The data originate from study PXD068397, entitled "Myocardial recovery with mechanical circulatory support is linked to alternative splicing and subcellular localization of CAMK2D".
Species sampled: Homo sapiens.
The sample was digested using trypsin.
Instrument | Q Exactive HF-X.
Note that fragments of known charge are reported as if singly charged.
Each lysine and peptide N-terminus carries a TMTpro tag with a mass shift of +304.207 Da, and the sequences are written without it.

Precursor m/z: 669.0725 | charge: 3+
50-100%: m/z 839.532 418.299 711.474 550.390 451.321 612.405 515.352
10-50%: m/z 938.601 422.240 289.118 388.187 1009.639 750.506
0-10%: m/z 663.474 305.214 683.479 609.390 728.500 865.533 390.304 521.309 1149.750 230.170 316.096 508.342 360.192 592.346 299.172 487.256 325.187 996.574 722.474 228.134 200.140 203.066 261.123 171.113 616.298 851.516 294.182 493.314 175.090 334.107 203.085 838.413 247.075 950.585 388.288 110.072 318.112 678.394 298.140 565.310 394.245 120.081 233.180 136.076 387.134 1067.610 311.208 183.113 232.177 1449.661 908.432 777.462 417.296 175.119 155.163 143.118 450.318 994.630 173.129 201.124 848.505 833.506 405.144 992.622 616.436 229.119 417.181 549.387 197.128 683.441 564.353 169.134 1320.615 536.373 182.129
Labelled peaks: 451.321 (y(1)); 550.390 (y(2)); 663.474 (y(3)); 750.506 (y(4)); 865.533 (y(5)); 996.574 (y(6)); 1067.610 (y(7)); 418.299 (b(1)); 515.352 (b(2)); 612.405 (b(3)); 711.474 (b(4)); 839.532 (b(5)); 938.601 (b(6)); 1009.639 (b(7)); 848.505 (y(5)-NH3); 390.304 (a(1)); 683.479 (a(4)); 143.118 (int VA-CO); 169.134 (int PV-CO); 171.113 (int VA); 173.129 (int SL-CO); 175.090 (int AM-CO); 183.113 (int SL-H2O); 197.128 (int PV); 200.140 (int VQ-CO); 201.124 (int SL); 203.066 (int DS); 203.085 (int AM); 228.134 (int VQ); 247.075 (int MD); 294.182 (int PPV); 299.172 (int QVA); 316.096 (int MDS-H2O); 318.112 (int AMD); 325.187 (int PVQ); 334.107 (int MDS); 405.144 (int AMDS); 417.181 (int VAMD); 422.240 (int PPVQ); 521.309 (int PPVQV); 592.346 (int PPVQVA); 305.214 (whole tag)
Peptide call: LPPVQVAMDSLVK
Conf.: 99%
Modifications: only the fixed ones
Calculated mass: 2004.1939 Da
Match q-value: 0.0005
Protein: Hydroxyacid-oxoacid transhydrogenase, mitochondrial (ADHFE1, Q8IWW8)
Location: 87-99